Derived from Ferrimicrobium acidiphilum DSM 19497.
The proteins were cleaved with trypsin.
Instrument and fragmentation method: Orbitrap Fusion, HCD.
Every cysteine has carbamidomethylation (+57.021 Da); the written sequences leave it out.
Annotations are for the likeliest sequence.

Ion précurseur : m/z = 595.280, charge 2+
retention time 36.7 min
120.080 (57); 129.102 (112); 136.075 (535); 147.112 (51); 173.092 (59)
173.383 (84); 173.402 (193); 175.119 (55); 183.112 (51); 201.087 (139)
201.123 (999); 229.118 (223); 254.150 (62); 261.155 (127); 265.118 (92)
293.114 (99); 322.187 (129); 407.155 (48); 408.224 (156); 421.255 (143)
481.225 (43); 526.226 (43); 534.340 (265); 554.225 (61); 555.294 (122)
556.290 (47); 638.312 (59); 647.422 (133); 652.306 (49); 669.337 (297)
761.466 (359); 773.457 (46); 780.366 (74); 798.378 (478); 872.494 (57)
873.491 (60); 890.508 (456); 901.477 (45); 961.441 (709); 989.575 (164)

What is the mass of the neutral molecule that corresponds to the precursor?
1188.545 Da = 2 × (m/z − 1.00728).

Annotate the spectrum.
147.112 -> y1, 261.155 -> y2, 408.224 -> y3, 555.294 -> y4, 669.337 -> y5, 798.378 -> y6, 961.441 -> y7, 481.225 -> y7 2+, 229.118 -> b2, 129.102 -> y1-H2O, 652.306 -> y5-NH3, 780.366 -> y6-H2O, 201.123 -> a2, 265.118 -> YE-CO internal, 293.114 -> YE internal, 407.155 -> YEN internal, 554.225 -> YENF internal, 120.080 -> imm F, 136.075 -> imm Y

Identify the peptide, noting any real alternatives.
DLYENFFNK
Confidence in the match: 0.99

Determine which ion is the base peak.
The ion observed at m/z 201.123 is a2. It represents the first 2 residues (DL), charge 1+, minus CO.

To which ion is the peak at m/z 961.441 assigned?
m/z: 961.441 | Ion: y7 | Description: the last 7 residues (YENFFNK), charge 1+

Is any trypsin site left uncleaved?
No missed sites.